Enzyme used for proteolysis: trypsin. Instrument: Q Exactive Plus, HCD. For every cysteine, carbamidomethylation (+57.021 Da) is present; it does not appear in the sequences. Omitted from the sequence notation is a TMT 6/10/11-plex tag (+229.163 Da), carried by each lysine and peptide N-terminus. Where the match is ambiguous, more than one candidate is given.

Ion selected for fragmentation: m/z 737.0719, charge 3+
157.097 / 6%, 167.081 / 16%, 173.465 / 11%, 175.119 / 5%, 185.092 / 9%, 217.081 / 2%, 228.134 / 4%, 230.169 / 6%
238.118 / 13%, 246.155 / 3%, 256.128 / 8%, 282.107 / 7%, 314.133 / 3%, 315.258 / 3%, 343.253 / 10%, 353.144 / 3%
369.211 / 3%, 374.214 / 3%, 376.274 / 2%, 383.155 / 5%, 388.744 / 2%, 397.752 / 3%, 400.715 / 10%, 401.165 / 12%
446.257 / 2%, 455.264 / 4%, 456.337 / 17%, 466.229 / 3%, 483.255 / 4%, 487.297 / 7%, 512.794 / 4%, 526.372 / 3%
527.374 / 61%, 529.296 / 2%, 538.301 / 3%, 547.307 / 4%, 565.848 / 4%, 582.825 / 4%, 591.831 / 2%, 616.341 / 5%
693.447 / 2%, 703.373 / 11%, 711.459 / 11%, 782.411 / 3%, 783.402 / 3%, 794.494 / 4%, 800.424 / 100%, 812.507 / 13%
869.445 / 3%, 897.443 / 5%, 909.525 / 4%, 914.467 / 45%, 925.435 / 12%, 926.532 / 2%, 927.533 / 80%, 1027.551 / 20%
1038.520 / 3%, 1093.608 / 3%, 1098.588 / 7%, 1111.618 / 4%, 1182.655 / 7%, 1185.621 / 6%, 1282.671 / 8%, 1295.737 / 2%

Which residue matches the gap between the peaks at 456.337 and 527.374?
A gap of 71.037 fits alanine (A), residue mass 71.037.

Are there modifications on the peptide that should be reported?
No, none.

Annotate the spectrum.
ion	m/z
y1	175.12
y2	246.16
y3	374.21
y4	487.30
y5	616.34
y6	703.37
y7	800.42
y7++	400.72
y8	914.47
y9	1027.55
y10	1098.59
y11	1185.62
y12	1282.67
b1	343.25
b2	456.34
b3	527.37
b5	711.46
b6	812.51
b7	927.53
b9	1111.62
b10	1182.66
b11	1295.74
y7-H2O	782.41
y7-NH3	783.40
y8-NH3	897.44
b5-H2O	693.45
b6-H2O	794.49
b7-H2O	909.53
b9-H2O	1093.61
a1	315.26
internal PS-CO	157.10
internal PS-H2O	167.08
internal PS	185.09
internal TD	217.08
internal LN	228.13
internal APS-H2O	238.12
internal APS	256.13
internal TDP	314.13
internal LAPS	369.21
internal PSTD	401.17
internal PSALN	483.26
cleaved tag	230.17

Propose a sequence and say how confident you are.
* ILAPSTDPSALNPSELQAR, 0.99

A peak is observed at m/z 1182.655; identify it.
The peak at m/z 1182.655 belongs to b10, i.e. the first 10 residues (ILAPSTDPSA), charge 1+.

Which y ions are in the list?
y1, y2, y3, y4, y5, y6, y7, y8, y9, y10, y11 and y12.

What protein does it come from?
Putative heat shock protein (CTHT_0008010, G0RZX9, Chaetomium thermophilum), residues 374 to 392.

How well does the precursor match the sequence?
Error in ppm: -0.6 (calculated m/z 737.0724).